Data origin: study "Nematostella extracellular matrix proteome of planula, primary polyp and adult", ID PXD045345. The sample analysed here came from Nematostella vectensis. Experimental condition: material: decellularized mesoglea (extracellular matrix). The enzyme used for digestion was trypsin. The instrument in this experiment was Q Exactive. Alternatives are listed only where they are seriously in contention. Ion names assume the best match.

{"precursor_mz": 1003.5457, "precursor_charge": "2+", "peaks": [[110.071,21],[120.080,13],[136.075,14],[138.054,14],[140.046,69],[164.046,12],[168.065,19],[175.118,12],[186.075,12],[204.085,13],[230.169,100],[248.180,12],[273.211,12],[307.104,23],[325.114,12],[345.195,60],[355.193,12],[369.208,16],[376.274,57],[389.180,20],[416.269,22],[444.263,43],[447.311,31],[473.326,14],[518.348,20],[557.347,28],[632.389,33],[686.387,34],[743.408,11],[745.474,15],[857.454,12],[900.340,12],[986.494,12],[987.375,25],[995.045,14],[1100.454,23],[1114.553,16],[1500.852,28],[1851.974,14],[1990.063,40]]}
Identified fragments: 376.274 = y1 +K(+229.16), 447.311 = y2 +A, 518.348 = y3 +A, 632.389 = y4 +N, 745.474 = y5 +I, 345.195 = b1 +(+229.16)-D, 444.263 = b2 +V, 557.347 = b3 +L, 686.387 = b4 +E, 743.408 = b5 +G, 857.454 = b6 +N, 986.494 = b7 +E, 1114.553 = b8 +Q, 416.269 = a2, 120.080 = immonium F, 230.169 = intact tag
Leading candidate: (+229.16)-DVLEGNEQFINAAK(+229.16)
Confidence in the match: very strong, 99%
Next best: n/a
PTMs: a TMT 6/10/11-plex tag on the N-terminus and a TMT 6/10/11-plex tag on K14
Chemical formula: C83[13C]8H146N20[15N]2O28
Error: -5.9 ppm
Intensity explained: 52%
Cleavages seen: 13 of 13
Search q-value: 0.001
Species: Sus scrofa
Order not shown by the fragments: none